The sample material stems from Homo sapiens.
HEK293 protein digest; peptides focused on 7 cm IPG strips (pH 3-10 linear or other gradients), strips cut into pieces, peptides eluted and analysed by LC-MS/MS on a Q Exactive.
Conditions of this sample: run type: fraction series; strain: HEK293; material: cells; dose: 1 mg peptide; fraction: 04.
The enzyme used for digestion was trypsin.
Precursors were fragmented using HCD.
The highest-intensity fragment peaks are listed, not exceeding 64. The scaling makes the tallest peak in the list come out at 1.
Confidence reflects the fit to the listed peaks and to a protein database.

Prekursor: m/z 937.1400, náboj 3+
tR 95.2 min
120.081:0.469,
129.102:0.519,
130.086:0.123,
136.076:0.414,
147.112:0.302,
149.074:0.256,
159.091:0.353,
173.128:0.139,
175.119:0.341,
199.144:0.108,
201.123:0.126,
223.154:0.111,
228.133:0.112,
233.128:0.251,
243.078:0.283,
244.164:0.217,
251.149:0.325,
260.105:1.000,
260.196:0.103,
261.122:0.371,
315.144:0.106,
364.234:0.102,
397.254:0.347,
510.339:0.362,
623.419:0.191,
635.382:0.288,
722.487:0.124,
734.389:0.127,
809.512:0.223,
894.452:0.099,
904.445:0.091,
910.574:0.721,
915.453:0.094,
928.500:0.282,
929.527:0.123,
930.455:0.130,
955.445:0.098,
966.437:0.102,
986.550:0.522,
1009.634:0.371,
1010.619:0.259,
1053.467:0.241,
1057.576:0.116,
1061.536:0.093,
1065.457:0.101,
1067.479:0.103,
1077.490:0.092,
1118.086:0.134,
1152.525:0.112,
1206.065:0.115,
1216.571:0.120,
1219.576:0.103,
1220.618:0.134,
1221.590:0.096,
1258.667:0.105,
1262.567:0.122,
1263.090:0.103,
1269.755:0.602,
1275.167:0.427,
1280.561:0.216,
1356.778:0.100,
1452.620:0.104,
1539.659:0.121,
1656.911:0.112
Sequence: MQWQNVEHVGDQSPYVTSVILHIK via the M+1 peak (90%)
Modified residues: none
Share of listed intensity explained: 65%
Taxon: Homo sapiens
Labelled peaks: 129.102 = y1-H2O; 130.086 = y1-NH3; 136.076 = imm(Y); 147.112 = y1; 159.091 = imm(W); 173.128 = internal VT-CO; 201.123 = internal VT; 223.154 = internal LH-CO; 233.128 = internal PY-CO; 243.078 = b2-NH3; 251.149 = internal LH; 260.105 = b2; 260.196 = y2; 261.122 = internal PY; 315.144 = internal QW; 364.234 = internal ILH; 397.254 = y3; 510.339 = y4; 623.419 = y5; 635.382 = y11++; 722.487 = y6; 809.512 = y7; 910.574 = y8; 1009.634 = y9; 1053.467 = b8; 1118.086 = y20++; 1152.525 = b9; 1269.755 = y11; 1275.167 = y22++; 1356.778 = y12; 1452.620 = b12; 1539.659 = b13; 1656.911 = y15